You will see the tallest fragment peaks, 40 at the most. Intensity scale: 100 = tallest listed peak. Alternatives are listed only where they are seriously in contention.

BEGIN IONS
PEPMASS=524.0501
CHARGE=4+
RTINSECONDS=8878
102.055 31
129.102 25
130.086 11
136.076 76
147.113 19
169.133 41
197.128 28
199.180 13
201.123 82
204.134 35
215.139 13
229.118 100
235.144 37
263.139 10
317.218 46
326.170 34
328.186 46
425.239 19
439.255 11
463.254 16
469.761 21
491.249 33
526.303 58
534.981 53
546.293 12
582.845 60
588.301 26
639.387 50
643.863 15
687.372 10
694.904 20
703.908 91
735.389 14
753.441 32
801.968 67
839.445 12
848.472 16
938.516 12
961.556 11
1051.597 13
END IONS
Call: VEVYPVELLLVRHNDLGK
Match confidence: 99%
Theoretical neutral mass: 2092.1681 Da | Bond coverage: 14 of 17 | Species: Homo sapiens | Stretches of unproven order: V1-E2, R12-H13, N14-D15
Identified fragments: 102.06 [Imm-E]; 129.10 [y1-18]; 130.09 [y1-17]; 136.08 [Imm-Y]; 147.11 [y1]; 169.13 [PV-28 internal]; 197.13 [PV internal]; 201.12 [a2]; 204.13 [y2]; 229.12 [b2]; 235.14 [VY-28 internal]; 263.14 [VY internal]; 317.22 [y3]; 326.17 [PVE internal]; 328.19 [b3]; 439.26 [PVEL internal]; 463.25 [a4]; 469.76 [y8^2+]; 491.25 [b4]; 526.30 [y9^2+]; 534.98 [y14^3+]; 546.29 [y5]; 582.85 [y10^2+]; 588.30 [b5]; 639.39 [y11^2+]; 687.37 [b6]; 694.90 [y12-18^2+]; 703.91 [y12^2+]; 753.44 [y13^2+]; 801.97 [y14^2+]; 839.45 [y7]; 938.52 [y8]; 1051.60 [y9]

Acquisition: Species: Homo sapiens. Sample details: material: brain; extract: sarkosyl-insoluble fraction; clinical group: Parkinson's disease; method: label-free LC-MS/MS, Q Exactive Plus. For digestion, trypsin was used. Fragmentation type: HCD.